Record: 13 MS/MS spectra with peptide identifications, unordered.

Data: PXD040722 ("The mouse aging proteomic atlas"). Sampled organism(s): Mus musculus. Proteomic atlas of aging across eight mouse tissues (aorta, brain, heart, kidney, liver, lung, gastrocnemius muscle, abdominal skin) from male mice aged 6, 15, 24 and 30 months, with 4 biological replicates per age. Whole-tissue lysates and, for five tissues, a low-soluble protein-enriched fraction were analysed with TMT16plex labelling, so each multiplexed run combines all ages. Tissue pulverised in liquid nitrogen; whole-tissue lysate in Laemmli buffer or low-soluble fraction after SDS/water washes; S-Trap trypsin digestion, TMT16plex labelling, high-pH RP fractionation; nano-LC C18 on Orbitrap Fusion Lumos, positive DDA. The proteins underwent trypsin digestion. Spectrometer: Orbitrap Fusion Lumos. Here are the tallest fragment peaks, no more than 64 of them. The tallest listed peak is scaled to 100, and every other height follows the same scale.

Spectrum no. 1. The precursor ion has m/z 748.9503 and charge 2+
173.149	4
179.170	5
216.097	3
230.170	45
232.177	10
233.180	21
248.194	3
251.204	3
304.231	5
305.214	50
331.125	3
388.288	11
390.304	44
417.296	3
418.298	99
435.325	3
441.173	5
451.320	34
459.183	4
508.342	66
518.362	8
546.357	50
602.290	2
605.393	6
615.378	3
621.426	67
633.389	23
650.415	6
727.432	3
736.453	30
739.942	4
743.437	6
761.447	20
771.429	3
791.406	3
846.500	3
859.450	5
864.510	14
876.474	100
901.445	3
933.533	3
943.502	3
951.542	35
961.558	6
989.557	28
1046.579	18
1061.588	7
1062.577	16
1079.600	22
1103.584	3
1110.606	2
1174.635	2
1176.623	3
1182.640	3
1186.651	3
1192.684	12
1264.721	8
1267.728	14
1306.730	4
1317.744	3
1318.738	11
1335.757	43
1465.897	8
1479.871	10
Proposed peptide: (+304.21)-LQSQDLGK(+304.21) (99%)
Modified residues: a TMTpro tag on the N-terminus and a TMTpro tag on K8 | Calculated mass: 1495.8855 Da | Share of listed intensity explained: 74% | Bond coverage: 7 of 7 | Precursor neutral mass: 1495.886 Da
Annotated peaks:
216.097 int. QS
305.214 tag ion
331.125 int. SQD
390.304 a1
418.298 b1
451.320 y1
459.183 int. QSQD
508.342 y2
518.362 a2
546.357 b2
605.393 a3
615.378 b3-H2O
621.426 y3
633.389 b3
736.453 y4
739.942 p-H2O++
743.437 b4-H2O
761.447 b4
846.500 y5-H2O
859.450 b5-NH3
864.510 y5
876.474 b5
933.533 y6-H2O
951.542 y6
961.558 a6
989.557 b6
1046.579 b7
1061.588 y7-H2O
1062.577 y7-NH3
1079.600 y7

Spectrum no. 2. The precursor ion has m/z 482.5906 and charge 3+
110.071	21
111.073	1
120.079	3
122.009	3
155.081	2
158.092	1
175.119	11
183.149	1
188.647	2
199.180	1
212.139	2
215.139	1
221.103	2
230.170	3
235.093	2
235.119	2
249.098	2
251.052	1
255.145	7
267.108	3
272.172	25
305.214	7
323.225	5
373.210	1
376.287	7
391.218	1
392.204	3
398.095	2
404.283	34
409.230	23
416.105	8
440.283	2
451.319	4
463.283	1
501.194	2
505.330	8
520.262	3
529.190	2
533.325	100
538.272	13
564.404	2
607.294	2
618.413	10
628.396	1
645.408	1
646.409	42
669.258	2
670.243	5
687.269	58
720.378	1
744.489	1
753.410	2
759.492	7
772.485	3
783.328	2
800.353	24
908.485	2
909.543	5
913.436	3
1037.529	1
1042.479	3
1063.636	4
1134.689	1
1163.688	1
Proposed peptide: [+304.2071]-VEILC[+45.9877]EHPR (90%)
Precursor neutral mass: 1444.750 Da
Annotated peaks:
110.071 Imm-H
111.073 Imm-H isotope
158.092 y1-NH3
175.119 y1
235.119 int. HP
249.098 int. EH-H2O
255.145 y2-NH3
267.108 int. EH
272.172 y2
305.214 tag ion
376.287 a1
391.218 y3-H2O
392.204 y3-NH3
398.095 int. C[+45.9877]EH-H2O
404.283 b1
409.230 y3
416.105 int. C[+45.9877]EH
505.330 a2
520.262 y4-H2O
529.190 int. LC[+45.9877]EH
533.325 b2
538.272 y4
618.413 a3
628.396 b3-H2O
646.409 b3
669.258 y5-H2O
670.243 y5-NH3
687.269 y5
759.492 b4
783.328 y6-NH3
800.353 y6
908.485 b5
913.436 y7
1037.529 b6
1042.479 y8

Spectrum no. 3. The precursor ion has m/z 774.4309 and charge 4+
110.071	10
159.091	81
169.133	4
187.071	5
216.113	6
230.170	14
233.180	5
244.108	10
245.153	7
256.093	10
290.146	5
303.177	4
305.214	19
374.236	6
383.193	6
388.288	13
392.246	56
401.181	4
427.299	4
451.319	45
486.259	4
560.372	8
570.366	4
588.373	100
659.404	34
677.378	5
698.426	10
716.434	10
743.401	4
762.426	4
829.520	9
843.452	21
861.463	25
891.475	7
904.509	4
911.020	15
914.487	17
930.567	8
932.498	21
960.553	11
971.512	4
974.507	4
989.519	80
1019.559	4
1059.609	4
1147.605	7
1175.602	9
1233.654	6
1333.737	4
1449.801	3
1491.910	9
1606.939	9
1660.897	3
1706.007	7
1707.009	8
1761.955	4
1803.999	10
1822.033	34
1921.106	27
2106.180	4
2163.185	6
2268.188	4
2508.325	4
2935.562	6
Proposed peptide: (+304.21)-SPVADSAGWVDVDK(+304.21)ETLQHK(+304.21) (99%)
Modified residues: a TMTpro tag on the N-terminus, a TMTpro tag on K14 and a TMTpro tag on K20 | Calculated mass: 3093.6916 Da | Share of listed intensity explained: 67% | Bond coverage: 15 of 19 | Precursor neutral mass: 3093.694 Da
Annotated peaks:
110.071 Imm-H
159.091 Imm-W
187.071 int. AD
216.113 int. GW-CO
244.108 int. GW
305.214 tag ion
383.193 int. PVAD
392.246 b1
401.181 int. WVD
451.319 y1
560.372 a3
570.366 y2-H2O
659.404 b4
677.378 int. DK(+304.21)E
698.426 y3-H2O
716.434 y3
762.426 int. DVDK(+304.21)
829.520 y4
843.452 b6-H2O
861.463 b6
904.509 a7
911.020 y10++
914.487 b7-H2O
930.567 y5
932.498 b7
960.553 y11++
971.512 b8-H2O
989.519 b8
1059.609 y6
1147.605 a9
1175.602 b9
1491.910 y7
1606.939 y8
1706.007 y9
1707.009 y9 isotope
1803.999 y10-NH3
2106.180 y12
2163.185 y13

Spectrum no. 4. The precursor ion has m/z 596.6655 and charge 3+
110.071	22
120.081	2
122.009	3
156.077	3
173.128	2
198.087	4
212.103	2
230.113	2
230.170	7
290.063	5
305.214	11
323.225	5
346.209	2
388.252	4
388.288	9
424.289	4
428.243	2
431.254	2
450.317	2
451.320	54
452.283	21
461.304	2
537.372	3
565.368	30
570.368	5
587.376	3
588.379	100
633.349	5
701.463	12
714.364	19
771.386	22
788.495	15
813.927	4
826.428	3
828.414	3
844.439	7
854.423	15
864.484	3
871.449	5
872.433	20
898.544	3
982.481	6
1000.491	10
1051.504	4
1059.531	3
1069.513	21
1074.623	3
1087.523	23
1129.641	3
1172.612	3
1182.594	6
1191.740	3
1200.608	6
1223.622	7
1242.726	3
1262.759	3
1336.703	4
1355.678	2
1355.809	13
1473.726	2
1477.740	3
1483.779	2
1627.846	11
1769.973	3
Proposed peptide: [+304.2071]-FIC[+45.9877]GTQSIHK[+304.2071] (90%)
Precursor neutral mass: 1786.975 Da
Annotated peaks:
110.071 Imm-H
120.081 Imm-F
212.103 int. TQ-H2O
230.113 int. TQ
305.214 tag ion
424.289 a1
451.320 y1
452.283 b1
537.372 a2
565.368 b2
570.368 y2-H2O
588.379 y2
701.463 y3
714.364 b3
771.386 b4
788.495 y4
844.439 a5
854.423 b5-H2O
872.433 b5
898.544 y5-H2O
982.481 b6-H2O
1000.491 b6
1059.531 a7
1069.513 b7-H2O
1074.623 y7
1087.523 b7
1172.612 a8
1182.594 b8-H2O
1200.608 b8
1223.622 y8
1336.703 y9

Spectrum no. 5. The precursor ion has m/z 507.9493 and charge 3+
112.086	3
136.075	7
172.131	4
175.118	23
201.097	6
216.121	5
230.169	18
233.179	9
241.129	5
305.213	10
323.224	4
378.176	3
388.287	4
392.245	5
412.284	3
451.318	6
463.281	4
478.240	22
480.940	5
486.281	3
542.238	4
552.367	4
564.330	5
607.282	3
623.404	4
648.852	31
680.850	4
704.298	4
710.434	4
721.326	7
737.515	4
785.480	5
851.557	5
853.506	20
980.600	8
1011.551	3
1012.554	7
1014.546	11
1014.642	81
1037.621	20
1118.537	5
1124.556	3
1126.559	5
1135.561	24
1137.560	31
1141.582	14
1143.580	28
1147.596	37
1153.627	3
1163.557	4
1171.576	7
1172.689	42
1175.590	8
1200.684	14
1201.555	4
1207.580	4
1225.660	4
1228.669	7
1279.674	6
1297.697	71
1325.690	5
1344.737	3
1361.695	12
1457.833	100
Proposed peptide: (+304.21)-K(+304.21)NEGYM(+15.99)R (90%)
Modified residues: a TMTpro tag on the N-terminus, a TMTpro tag on K1 and oxidation on M6 | Calculated mass: 1520.8266 Da | Share of listed intensity explained: 21% | Bond coverage: 6 of 6 | Precursor neutral mass: 1520.826 Da
Annotated peaks:
112.086 Imm-R-NH3
136.075 Imm-Y
175.118 y1
305.213 tag ion
478.240 y4-CH4SO
542.238 y4
607.282 y5-CH4SO
721.326 y6-CH4SO
737.515 b1
851.557 b2
980.600 b3
1037.621 b4
1172.689 a5
1200.684 b5

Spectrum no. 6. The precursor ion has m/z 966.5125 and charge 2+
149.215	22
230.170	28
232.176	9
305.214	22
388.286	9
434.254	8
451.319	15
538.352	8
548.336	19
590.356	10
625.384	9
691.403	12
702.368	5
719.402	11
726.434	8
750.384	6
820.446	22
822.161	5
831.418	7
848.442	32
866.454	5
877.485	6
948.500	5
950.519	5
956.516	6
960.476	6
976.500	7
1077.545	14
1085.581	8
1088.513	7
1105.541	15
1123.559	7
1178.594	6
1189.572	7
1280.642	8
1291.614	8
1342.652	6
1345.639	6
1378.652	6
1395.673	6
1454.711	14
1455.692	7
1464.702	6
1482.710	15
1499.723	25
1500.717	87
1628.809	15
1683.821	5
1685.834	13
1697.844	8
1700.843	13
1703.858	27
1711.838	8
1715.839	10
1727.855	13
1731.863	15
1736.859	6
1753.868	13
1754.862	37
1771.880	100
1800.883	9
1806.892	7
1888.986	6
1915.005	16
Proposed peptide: (+304.21)-EREEQETTSSK(+304.21) (99%)
Modified residues: a TMTpro tag on the N-terminus and a TMTpro tag on K11 | Calculated mass: 1931.0093 Da | Share of listed intensity explained: 27% | Bond coverage: 10 of 10 | Precursor neutral mass: 1931.010 Da
Annotated peaks:
305.214 tag ion
434.254 b1
451.319 y1
538.352 y2
590.356 b2
625.384 y3
691.403 a3
702.368 b3-NH3
719.402 b3
726.434 y4
820.446 a4
831.418 b4-NH3
848.442 b4
948.500 a5
956.516 y6
976.500 b5
1077.545 a6
1088.513 b6-NH3
1105.541 b6
1189.572 b7-NH3
1342.652 y9

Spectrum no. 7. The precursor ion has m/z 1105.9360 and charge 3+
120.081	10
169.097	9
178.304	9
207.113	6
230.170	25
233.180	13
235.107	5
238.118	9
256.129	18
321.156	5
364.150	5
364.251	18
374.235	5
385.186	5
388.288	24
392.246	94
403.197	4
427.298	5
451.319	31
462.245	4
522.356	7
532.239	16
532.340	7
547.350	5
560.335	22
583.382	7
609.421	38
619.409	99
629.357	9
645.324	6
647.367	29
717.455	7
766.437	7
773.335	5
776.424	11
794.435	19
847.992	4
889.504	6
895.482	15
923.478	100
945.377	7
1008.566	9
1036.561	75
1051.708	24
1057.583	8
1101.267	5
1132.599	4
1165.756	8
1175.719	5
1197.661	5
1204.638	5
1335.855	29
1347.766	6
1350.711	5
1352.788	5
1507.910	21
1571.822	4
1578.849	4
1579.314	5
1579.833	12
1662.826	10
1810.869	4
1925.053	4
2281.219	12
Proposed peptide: (+304.21)-SPASFEIPASTTEADGDGLNK(+304.21)PAK(+304.21) (99%)
Modified residues: a TMTpro tag on the N-terminus, a TMTpro tag on K21 and a TMTpro tag on K24 | Calculated mass: 3314.7816 Da | Share of listed intensity explained: 74% | Bond coverage: 13 of 23 | Precursor neutral mass: 3314.786 Da
Annotated peaks:
120.081 Imm-F
169.097 int. PA
207.113 int. SF-CO
235.107 int. SF
238.118 int. PAS-H2O
256.129 int. PAS
364.150 int. SFE
364.251 a1
392.246 b1
403.197 int. PASF
451.319 y1
522.356 y2
532.239 int. PASFE
532.340 a3
547.350 int. NK(+304.21)
560.335 b3
583.382 y5++
619.409 y3
629.357 b4-H2O
645.324 int. PASFEI
647.367 b4
717.455 int. GLNK(+304.21)
766.437 a5
776.424 b5-H2O
794.435 b5
895.482 a6
923.478 b6
1008.566 a7
1036.561 b7
1051.708 y4
1165.756 y5
1335.855 y7
1507.910 y9

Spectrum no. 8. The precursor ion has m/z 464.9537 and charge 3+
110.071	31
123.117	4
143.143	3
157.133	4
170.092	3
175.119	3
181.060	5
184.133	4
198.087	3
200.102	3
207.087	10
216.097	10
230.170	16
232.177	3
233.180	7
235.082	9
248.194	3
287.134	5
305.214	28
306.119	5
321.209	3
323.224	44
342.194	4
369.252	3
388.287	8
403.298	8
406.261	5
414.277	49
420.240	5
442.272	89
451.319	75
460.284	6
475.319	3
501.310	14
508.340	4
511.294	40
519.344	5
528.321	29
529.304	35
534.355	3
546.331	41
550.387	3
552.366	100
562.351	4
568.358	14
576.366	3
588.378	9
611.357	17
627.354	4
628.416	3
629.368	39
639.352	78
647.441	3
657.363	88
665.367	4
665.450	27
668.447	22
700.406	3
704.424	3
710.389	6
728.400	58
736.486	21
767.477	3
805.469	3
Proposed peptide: (+304.21)-HSQALTK(+304.21) (99%)
Modified residues: a TMTpro tag on the N-terminus and a TMTpro tag on K7 | Calculated mass: 1391.8382 Da | Share of listed intensity explained: 70% | Bond coverage: 6 of 6 | Precursor neutral mass: 1391.839 Da
Annotated peaks:
110.071 Imm-H
198.087 int. SQ-H2O
200.102 int. QA
216.097 int. SQ
287.134 int. SQA
305.214 tag ion
414.277 a1
442.272 b1
451.319 y1
501.310 a2
511.294 b2-H2O
529.304 b2
534.355 y2-H2O
552.366 y2
629.368 a3
639.352 b3-H2O
647.441 y3-H2O
657.363 b3
665.450 y3
700.406 a4
710.389 b4-H2O
728.400 b4
736.486 y4

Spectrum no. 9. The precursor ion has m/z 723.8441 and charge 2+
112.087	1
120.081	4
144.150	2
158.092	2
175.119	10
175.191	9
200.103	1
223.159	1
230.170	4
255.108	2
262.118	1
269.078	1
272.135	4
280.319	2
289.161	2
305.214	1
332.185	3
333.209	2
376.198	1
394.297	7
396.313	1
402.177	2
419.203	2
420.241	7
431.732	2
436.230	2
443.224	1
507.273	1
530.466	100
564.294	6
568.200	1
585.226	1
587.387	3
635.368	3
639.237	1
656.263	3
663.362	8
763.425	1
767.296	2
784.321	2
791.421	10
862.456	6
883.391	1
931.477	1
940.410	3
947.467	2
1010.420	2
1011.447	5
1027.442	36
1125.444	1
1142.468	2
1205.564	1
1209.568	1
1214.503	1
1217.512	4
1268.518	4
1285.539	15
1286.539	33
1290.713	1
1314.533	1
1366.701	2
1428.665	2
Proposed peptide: [+304.2071]-DSGVQAC[+45.9877]FNR (90%)
Precursor neutral mass: 1445.674 Da
Annotated peaks:
112.087 Imm-R-NH3
120.081 Imm-F
158.092 y1-NH3
175.119 y1
272.135 y2-NH3
289.161 y2
305.214 tag ion
419.203 y3-NH3
420.241 b1
436.230 y3
507.273 b2
564.294 b3
568.200 y4-NH3
585.226 y4
635.368 a4
639.237 y5-NH3
656.263 y5
663.362 b4
763.425 a5
767.296 y6-NH3
784.321 y6
791.421 b5
862.456 b6
883.391 y7
940.410 y8
1010.420 y9-NH3
1011.447 b7
1027.442 y9

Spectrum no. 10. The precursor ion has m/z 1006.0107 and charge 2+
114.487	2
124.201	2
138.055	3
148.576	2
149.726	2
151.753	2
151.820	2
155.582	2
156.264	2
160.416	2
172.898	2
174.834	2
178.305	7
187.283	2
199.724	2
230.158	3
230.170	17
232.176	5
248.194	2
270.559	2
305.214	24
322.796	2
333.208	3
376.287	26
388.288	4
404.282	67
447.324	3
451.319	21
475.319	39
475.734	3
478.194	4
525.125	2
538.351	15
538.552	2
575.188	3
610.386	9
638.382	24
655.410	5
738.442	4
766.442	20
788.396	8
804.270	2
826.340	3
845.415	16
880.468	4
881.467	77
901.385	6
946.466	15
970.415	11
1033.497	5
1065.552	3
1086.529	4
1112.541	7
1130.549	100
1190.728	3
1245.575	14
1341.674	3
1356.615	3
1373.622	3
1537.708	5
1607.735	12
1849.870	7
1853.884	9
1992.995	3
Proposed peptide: [+304.2071]-VAYQDPSTGC[+45.9877]TSK[+304.2071] (90%)
Precursor neutral mass: 2010.007 Da
Annotated peaks:
305.214 tag ion
376.287 a1
404.282 b1
447.324 a2
451.319 y1
475.319 b2
478.194 int. AYQD
538.351 y2
610.386 a3
638.382 b3
738.442 a4
766.442 b4
788.396 y4
845.415 y5
881.467 b5
946.466 y6
1033.497 y7
1065.552 b7
1112.541 y8-H2O
1130.549 y8
1245.575 y9
1356.615 y10-NH3
1373.622 y10
1607.735 y12

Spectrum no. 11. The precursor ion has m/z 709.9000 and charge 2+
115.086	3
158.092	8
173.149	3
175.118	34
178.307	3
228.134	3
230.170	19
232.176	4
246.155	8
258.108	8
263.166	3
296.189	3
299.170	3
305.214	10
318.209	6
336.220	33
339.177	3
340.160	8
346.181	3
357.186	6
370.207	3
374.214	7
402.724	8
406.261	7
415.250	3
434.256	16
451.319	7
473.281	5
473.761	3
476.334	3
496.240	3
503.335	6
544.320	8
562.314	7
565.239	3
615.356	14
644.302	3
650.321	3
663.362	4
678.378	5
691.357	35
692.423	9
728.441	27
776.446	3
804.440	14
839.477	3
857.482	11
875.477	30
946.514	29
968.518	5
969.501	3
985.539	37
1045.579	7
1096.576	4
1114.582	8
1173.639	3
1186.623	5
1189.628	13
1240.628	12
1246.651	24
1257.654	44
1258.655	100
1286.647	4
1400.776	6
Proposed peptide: (+304.21)-EQEIAAVQAR (99%)
Modified residues: a TMTpro tag on the N-terminus | Calculated mass: 1417.7850 Da | Share of listed intensity explained: 49% | Bond coverage: 9 of 9 | Precursor neutral mass: 1417.785 Da
Annotated peaks:
158.092 y1-NH3
175.118 y1
228.134 int. VQ
246.155 y2
258.108 int. QE
299.170 int. AVQ
305.214 tag ion
357.186 y3-NH3
370.207 int. AAVQ
374.214 y3
406.261 a1
434.256 b1
473.281 y4
544.320 y5
562.314 b2
615.356 y6
663.362 a3
691.357 b3
728.441 y7
776.446 a4
804.440 b4
839.477 y8-H2O
857.482 y8
875.477 b5
946.514 b6
968.518 y9-NH3
985.539 y9
1045.579 b7
1173.639 b8

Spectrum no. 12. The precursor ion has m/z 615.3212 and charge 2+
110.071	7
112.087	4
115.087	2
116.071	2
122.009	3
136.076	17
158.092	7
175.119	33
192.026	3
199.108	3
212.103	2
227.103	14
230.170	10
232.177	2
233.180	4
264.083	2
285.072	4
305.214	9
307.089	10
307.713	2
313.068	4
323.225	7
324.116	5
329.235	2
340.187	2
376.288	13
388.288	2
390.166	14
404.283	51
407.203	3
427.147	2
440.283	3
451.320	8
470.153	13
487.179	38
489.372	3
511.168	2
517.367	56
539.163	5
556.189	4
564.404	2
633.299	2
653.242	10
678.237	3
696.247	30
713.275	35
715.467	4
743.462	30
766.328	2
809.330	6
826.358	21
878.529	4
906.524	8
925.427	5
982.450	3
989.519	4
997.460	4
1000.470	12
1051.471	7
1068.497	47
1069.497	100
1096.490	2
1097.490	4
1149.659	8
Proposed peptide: [+304.2071]-VIPEYC[+45.9877]R (90%)
Precursor neutral mass: 1228.628 Da
Annotated peaks:
112.087 Imm-R-NH3
136.076 Imm-Y
158.092 y1-NH3
175.119 y1
199.108 int. PE-CO
227.103 int. PE
285.072 int. YC[+45.9877]-CO
305.214 tag ion
307.089 y2-NH3
313.068 int. YC[+45.9877]
324.116 y2
340.187 int. IPE
376.288 a1
390.166 int. PEY
404.283 b1
470.153 y3-NH3
487.179 y3
489.372 a2
517.367 b2
539.163 int. PEYC[+45.9877]
696.247 y5-NH3
713.275 y5
715.467 a4
743.462 b4
809.330 y6-NH3
826.358 y6
878.529 a5
906.524 b5

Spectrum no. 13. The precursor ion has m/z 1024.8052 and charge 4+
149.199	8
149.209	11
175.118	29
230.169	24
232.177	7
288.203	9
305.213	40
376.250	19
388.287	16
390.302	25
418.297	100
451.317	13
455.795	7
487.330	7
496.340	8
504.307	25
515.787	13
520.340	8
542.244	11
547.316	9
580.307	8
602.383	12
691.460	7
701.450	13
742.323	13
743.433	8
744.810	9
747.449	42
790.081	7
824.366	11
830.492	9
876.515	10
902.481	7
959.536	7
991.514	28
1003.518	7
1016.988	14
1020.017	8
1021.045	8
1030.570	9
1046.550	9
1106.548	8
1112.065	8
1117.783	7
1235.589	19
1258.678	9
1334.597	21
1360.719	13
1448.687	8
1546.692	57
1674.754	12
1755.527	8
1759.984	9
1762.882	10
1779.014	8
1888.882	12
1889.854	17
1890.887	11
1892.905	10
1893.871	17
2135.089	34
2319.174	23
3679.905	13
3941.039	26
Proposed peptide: (+304.21)-LPSVEEAEVSK(+304.21)PSPPASK(+304.21)DEDEDFQAILR (99%)
Modified residues: a TMTpro tag on the N-terminus, a TMTpro tag on K11 and a TMTpro tag on K18 | Calculated mass: 4095.1834 Da | Share of listed intensity explained: 44% | Bond coverage: 15 of 28 | Precursor neutral mass: 4095.192 Da
Annotated peaks:
175.118 y1
288.203 y2
305.213 tag ion
390.302 a1
418.297 b1
542.244 int. PSVEE
602.383 b3
701.450 b4
747.449 y6
830.492 b5
959.536 b6
991.514 y8
1030.570 b7
1046.550 y23+++
1106.548 y9
1235.589 y10
1258.678 b9
2135.089 y16
2319.174 y18